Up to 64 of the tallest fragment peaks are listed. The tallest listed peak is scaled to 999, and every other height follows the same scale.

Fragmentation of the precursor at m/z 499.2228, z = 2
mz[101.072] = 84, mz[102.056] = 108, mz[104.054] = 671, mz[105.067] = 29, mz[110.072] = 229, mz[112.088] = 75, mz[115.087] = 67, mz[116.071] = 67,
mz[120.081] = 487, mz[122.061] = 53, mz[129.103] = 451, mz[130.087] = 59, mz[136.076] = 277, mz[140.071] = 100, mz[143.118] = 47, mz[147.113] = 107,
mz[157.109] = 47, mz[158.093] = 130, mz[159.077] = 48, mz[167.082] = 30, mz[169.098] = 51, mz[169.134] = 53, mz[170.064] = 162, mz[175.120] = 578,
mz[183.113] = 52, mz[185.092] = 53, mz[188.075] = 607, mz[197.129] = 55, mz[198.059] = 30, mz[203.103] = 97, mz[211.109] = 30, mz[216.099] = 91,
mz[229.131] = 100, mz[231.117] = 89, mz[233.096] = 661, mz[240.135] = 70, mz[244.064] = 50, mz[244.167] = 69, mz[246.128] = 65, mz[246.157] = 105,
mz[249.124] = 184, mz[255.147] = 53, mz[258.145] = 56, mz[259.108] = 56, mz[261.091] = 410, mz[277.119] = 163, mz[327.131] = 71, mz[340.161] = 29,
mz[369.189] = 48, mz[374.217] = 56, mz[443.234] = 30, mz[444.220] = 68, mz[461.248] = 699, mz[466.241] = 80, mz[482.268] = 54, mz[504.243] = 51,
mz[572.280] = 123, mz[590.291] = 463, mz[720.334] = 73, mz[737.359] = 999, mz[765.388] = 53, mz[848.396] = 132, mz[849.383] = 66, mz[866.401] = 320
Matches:
  MEFESQAR	secure
Chemical formula: C41H64N12O15S
Error: -2.4 ppm
Explained intensity: 66%
Bond coverage: 7 of 7
Protein: Transcriptional repressor rco-1 (rco-1, P78706)
Protein positions: 29-36
Protein's organism: Neurospora crassa
Precursor neutral mass: 996.431 Da
Annotated peaks:
immonium Q: 101.072
immonium E: 102.056
immonium M: 104.054
immonium R-NH3: 112.088
immonium F: 120.081
y1-H2O: 157.109
y1-NH3: 158.093
y1: 175.120
internal-SQ: 216.099
y2-NH3: 229.131
a2: 233.096
y2: 246.157
internal-EF-CO: 249.124
internal-EF-H2O: 259.108
b2: 261.091
internal-EF: 277.119
y3: 374.217
y4-H2O: 443.234
y4-NH3: 444.220
y4: 461.248
y5-H2O: 572.280
y5: 590.291
y6-NH3: 720.334
y6: 737.359
y7-H2O: 848.396
y7-NH3: 849.383
y7: 866.401

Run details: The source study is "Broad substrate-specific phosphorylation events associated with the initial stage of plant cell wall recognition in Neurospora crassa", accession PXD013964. This sample is of Neurospora crassa origin. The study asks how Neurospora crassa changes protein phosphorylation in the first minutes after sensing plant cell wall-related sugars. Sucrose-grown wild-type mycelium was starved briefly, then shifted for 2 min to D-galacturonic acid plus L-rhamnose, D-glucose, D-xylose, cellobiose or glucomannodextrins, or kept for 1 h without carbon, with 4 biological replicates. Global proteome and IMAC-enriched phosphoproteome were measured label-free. The sample: strain: FGSC 2489; genotype: wild type; medium: Vogel's salts, pre-grown on 2% sucrose; treatment: cellobiose; dose: 0.5%; time: 2 minute. Protein cleavage by trypsin. Analysis was carried out on Q Exactive.